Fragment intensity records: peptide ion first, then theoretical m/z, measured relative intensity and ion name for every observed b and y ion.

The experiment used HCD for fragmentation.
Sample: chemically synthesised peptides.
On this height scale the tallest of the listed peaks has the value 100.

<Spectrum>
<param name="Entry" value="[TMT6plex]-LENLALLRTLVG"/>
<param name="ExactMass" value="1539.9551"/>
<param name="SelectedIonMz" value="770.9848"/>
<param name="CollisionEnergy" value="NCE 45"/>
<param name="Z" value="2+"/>
<masses>175.108 343.254 472.297 545.341 576.869 586.340 627.393 658.425 699.424 770.461 842.546 883.545 955.630 996.629 1069.673 1198.715</masses>
<heights>8 43 37 10 11 72 4 7 66 100 9 43 9 12 16 10</heights>
<annotation>"y2" "b1" "b2" "y5" "b8 2+" "b3" "b9 2+" "y6" "b4" "b5" "y8" "b6" "y9" "b7" "y10" "y11"</annotation>
</Spectrum>

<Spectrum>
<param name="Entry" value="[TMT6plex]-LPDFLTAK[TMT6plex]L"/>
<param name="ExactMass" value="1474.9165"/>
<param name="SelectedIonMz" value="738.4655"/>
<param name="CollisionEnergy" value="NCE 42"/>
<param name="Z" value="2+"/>
<masses>343.254 440.307 489.360 555.334 560.397 661.445 672.918 702.402 774.529 815.486 916.534 921.597 987.571 1036.624 1133.677</masses>
<heights>100 2 26 38 26 28 1 12 8 7 4 13 2 3 24</heights>
<annotation>"b1" "b2" "y2" "b3" "y3" "y4" "b8 2+" "b4" "y5" "b5" "b6" "y6" "b7" "y7" "y8"</annotation>
</Spectrum>

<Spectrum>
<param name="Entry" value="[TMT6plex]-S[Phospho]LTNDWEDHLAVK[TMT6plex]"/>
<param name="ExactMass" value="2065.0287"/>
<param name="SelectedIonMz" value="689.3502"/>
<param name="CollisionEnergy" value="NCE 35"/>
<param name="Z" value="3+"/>
<masses>376.276 397.169 398.766 456.279 475.344 520.801 546.381 613.840 659.465 704.293 725.343 728.375 760.835 778.899 796.353 796.524 835.441 840.370 911.551 1026.449 1040.594 1155.492 1270.519</masses>
<heights>50 6 14 5 38 1 100 8 46 16 3 1 4 1 3 5 2 14 5 2 2 4 11</heights>
<annotation>"y1" "b1" "y5 2+" "y6 2+" "y2" "y7 2+" "y3" "y8 2+" "y4" "b9 2+" "b4" "y10 2+" "b10 2+" "y11 2+" "b11 2+" "y5" "y12 2+" "b5" "y6" "b6" "y7" "b7" "b8"</annotation>
</Spectrum>

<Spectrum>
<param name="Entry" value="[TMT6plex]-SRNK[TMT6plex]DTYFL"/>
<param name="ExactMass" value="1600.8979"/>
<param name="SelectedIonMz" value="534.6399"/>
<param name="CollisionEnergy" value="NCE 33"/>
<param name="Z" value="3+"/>
<masses>132.102 279.170 530.319 580.843 662.375 735.909</masses>
<heights>50 83 100 17 67 33</heights>
<annotation>"y1" "y2" "b5 2+" "b6 2+" "b7 2+" "b8 2+"</annotation>
</Spectrum>

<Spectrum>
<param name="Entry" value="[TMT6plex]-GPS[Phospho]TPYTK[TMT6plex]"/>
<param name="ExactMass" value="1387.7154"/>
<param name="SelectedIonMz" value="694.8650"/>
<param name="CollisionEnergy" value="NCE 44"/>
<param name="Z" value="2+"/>
<masses>287.192 369.223 376.276 384.244 477.323 640.387 737.440 838.487</masses>
<heights>100 2 50 12 41 8 42 6</heights>
<annotation>"b1" "y4 2+" "y1" "b2" "y2" "y3" "y4" "y5"</annotation>
</Spectrum>

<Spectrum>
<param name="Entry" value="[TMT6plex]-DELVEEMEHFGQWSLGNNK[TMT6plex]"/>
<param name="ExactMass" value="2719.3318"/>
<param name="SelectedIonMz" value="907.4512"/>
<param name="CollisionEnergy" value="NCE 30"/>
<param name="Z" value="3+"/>
<masses>345.197 376.276 474.240 490.319 587.324 604.362 661.383 671.313 686.392 744.848 758.897 773.358 774.467 815.435 837.388 861.499 888.938 930.427 944.477 973.943 1030.485 1047.578 1058.996 1075.518 1124.057 1175.637 1204.561 1232.658 1341.619 1379.727</masses>
<heights>11 24 6 15 12 13 71 100 24 42 31 33 38 20 79 77 6 41 34 25 12 44 11 17 5 11 64 50 8 23</heights>
<annotation>"b1" "y1" "b2" "y2" "b3" "y3" "y4" "b9 2+" "b4" "b10 2+" "y11 2+" "b11 2+" "y5" "b5" "b12 2+" "y6" "y13 2+" "b13 2+" "b6" "b14 2+" "b15 2+" "y7" "b16 2+" "b7" "y17 2+" "y8" "b8" "y9" "b9" "y10"</annotation>
</Spectrum>

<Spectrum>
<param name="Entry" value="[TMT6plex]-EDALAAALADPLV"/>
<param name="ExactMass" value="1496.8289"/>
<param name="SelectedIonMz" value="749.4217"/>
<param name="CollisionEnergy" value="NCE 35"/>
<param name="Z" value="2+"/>
<masses>231.170 328.223 359.213 443.250 474.240 545.277 658.361 729.398 800.435 871.472 984.556 1055.593 1170.620</masses>
<heights>19 61 5 7 21 21 41 64 67 100 23 13 49</heights>
<annotation>"y2" "y3" "b1" "y4" "b2" "b3" "b4" "b5" "b6" "b7" "b8" "b9" "b10"</annotation>
</Spectrum>

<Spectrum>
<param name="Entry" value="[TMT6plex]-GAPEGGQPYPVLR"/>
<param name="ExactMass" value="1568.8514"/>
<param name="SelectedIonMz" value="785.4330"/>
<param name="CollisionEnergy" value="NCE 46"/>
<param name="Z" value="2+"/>
<masses>175.119 287.192 288.203 358.229 387.271 455.282 484.324 584.324 641.346 642.341 647.388 698.367 744.440 826.426 923.478 929.520 986.542 1086.542 1115.584 1212.637</masses>
<heights>75 100 17 76 3 3 23 33 21 5 3 32 15 48 2 2 11 2 2 4</heights>
<annotation>"y1" "b1" "y2" "b2" "y3" "b3" "y4" "b4" "b5" "y12 2+" "y5" "b6" "y6" "b7" "b8" "y8" "y9" "b9" "y10" "y11"</annotation>
</Spectrum>

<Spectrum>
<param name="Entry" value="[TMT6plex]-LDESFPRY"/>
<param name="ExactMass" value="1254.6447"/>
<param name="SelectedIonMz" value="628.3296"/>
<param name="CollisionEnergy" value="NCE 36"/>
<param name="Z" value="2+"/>
<masses>182.081 338.182 343.254 435.235 458.281 537.793 582.303 587.324 669.336 674.356 798.378 821.424 913.405 918.477</masses>
<heights>4 3 22 25 80 36 11 56 47 100 78 79 29 7</heights>
<annotation>"y1" "y2" "b1" "y3" "b2" "b7 2+" "y4" "b3" "y5" "b4" "y6" "b5" "y7" "b6"</annotation>
</Spectrum>

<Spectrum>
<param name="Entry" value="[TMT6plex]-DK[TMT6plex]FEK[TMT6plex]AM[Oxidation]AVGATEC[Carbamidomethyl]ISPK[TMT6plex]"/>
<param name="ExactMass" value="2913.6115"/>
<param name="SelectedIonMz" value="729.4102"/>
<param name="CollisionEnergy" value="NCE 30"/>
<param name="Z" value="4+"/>
<masses>237.168 280.684 345.197 376.276 469.625 473.328 489.787 518.637 560.361 575.339 594.346 618.025 651.708 668.416 673.445 694.722 703.934 748.065 777.452 785.760 812.970 814.771 833.475 862.505 891.015 926.534 962.518 977.058 978.566 1041.579 1121.594</masses>
<heights>25 8 14 45 1 100 2 3 69 8 10 10 10 3 13 18 3 16 3 3 4 4 9 5 3 8 3 4 2 8 5</heights>
<annotation>"y2 2+" "y3 2+" "b1" "y1" "b6 3+" "y2" "b4 2+" "b7 3+" "y3" "b9 3+" "b10 3+" "b11 3+" "b12 3+" "b5 2+" "y4" "b13 3+" "b6 2+" "b14 3+" "b7 2+" "b15 3+" "b8 2+" "b16 3+" "y5" "b9 2+" "b10 2+" "b11 2+" "y6" "b12 2+" "b4" "b13 2+" "b14 2+"</annotation>
</Spectrum>